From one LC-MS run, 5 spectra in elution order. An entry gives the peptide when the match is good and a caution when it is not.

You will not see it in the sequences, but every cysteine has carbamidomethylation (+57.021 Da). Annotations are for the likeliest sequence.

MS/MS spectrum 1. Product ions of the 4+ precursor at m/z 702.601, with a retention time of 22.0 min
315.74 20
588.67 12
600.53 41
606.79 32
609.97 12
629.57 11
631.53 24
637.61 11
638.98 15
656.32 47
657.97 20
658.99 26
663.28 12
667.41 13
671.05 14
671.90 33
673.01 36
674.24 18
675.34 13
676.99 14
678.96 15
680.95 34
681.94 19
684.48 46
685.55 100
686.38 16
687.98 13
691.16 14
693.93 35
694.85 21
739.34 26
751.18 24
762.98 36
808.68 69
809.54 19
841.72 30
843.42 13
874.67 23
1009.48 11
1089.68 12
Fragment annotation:
- y(6)++, 315.74
- y(13)++, 693.93
- y(15)++, 751.18
- y(17)++, 843.42
- y(18)+++, 600.53
- y(19)+++, 638.98
- y(22)+++, 739.34
- y(23)+++, 762.98
- y(24)+++, 808.68
- y(25)+++, 841.72
- y(26)+++, 874.67
- b(10), 1009.48
- b(22)++, 1089.68
Call: SVVVHAGEDDLGKGGNQASLQN(+0.98)GNAGRR
Assignment confidence: fair, 70%
Alternatives: SVVVHAGEDDLGKGGN(+0.98)QASLQNGNAGRR [speculative, 5%]; something unlisted [speculative, 25%]
The site of the modification is ambiguous.

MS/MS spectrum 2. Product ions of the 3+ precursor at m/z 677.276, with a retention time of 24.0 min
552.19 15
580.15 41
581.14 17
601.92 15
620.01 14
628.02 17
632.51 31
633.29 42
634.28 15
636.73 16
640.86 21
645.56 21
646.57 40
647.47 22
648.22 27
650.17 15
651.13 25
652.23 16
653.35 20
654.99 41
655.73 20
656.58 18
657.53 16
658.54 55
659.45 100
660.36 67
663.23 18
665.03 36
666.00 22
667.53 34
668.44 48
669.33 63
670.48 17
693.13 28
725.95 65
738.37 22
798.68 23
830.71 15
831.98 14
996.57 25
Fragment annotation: no ion series assigned
Call: no peptide assigned

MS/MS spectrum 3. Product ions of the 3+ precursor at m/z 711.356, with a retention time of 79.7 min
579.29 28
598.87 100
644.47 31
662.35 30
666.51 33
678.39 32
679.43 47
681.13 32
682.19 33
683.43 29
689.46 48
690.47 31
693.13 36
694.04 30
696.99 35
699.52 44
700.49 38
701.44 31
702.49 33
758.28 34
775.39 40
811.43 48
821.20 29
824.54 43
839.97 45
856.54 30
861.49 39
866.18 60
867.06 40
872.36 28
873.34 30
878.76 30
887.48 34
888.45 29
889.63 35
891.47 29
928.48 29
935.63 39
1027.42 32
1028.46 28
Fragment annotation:
- y(6), 644.47
- y(8), 873.34
- b(7), 758.28
- b(9), 928.48
- b(10), 1027.42
Call: MLLDPMGGIVMTNDGN(+0.98)AILR
Assignment confidence: speculative, 20%
Alternatives: MLLDPMGGIVMTN(+0.98)DGNAILR [speculative, 10%]; something unlisted [fair, 70%]
The site of the modification is ambiguous.

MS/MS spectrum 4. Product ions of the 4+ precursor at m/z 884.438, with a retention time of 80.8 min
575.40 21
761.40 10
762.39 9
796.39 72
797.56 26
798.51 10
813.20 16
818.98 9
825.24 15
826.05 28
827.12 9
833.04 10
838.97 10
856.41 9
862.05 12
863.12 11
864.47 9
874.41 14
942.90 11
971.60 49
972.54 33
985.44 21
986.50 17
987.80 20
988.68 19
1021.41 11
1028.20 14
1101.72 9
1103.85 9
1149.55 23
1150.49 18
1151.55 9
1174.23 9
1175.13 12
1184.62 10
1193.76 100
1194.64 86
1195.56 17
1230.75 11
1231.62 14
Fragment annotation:
- y(16)++, 942.90
- y(17)++, 971.60
- y(18)++, 1028.20
- y(19)++, 1101.72
- y(21)++, 1193.76
- y(21)+++, 796.39
- y(22)+++, 838.97
- b(6), 761.40
- b(7), 874.41
- b(8), 1021.41
- b(9), 1149.55
- b(14)++, 826.05
- b(7)-H2O, 856.41
- b(9)++ or y(5)-NH3, 575.40
- b(9) isotope, 1150.49
Call: FRCPEAIFQPSFLGIESRGIHETTFNSIMK + a sodium ion in place of a proton (+21.982 Da) (site open)
Assignment confidence: tentative, 40%
Alternatives: something unlisted [tentative, 60%]

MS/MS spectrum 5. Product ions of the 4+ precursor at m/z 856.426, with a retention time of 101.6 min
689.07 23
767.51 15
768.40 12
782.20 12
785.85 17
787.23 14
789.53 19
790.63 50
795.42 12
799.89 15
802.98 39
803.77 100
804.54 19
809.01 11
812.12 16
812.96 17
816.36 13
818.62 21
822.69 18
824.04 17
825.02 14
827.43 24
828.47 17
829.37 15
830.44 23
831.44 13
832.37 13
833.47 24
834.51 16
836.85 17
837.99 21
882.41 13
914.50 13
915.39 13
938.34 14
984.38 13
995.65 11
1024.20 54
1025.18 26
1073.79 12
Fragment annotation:
- y(16)++, 938.34
- y(17)++, 995.65
- y(18)++, 1024.20
- y(19)++, 1073.79
- b(8)-H2O, 882.41
Call: APNDFNLQDFNVGDYIQAVLDRNLAENISR as its M+1 isotope
Assignment confidence: tentative, 55%
Alternatives: something unlisted [tentative, 45%]

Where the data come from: Sample species: Mus musculus. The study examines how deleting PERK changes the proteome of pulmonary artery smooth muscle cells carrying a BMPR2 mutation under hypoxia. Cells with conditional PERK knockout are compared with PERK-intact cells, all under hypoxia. The sample: material: pulmonary artery smooth muscle cells; genotype: BMPR2 mutant, PERK conditional knockout; treatment: hypoxia. The sample was digested using trypsin. Recorded on Orbitrap Fusion ETD. Expect fragment mass errors of up to 0.5 m/z.